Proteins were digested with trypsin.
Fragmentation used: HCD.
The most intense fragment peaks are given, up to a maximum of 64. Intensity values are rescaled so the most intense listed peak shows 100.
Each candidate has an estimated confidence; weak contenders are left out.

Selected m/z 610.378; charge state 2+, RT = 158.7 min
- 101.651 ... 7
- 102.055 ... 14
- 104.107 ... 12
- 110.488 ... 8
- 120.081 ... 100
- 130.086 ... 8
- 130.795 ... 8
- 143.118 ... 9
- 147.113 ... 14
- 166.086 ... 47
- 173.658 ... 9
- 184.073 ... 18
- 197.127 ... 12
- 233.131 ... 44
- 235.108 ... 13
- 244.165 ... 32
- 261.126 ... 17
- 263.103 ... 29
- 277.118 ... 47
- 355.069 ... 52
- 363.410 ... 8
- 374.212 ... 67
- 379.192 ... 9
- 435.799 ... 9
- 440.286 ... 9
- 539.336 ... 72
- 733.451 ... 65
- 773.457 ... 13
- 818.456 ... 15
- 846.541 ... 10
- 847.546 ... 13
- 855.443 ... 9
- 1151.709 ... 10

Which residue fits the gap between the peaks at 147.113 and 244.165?
The step is 97.052; proline (P) has residue mass 97.053 and matches it.

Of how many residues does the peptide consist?
The peptide is 11 residues long.

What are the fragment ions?
130.086 (y1-NH3), 147.113 (y1), 197.127 (b2-CH4SO), 233.131 (a2), 244.165 (y2), 261.126 (b2), 374.212 (b3), 440.286 (y4), 733.451 (y7), 846.541 (y8)

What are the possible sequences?
* M(ox)LILPPVPVPK (99%)

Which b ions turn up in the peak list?
b2 and b3.

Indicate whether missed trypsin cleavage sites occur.
The peptide contains none.

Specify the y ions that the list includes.
y1, y2, y4, y7 and y8.

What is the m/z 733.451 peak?
What appears at m/z 733.451 is y7, namely the last 7 residues (PPVPVPK), charge 1+.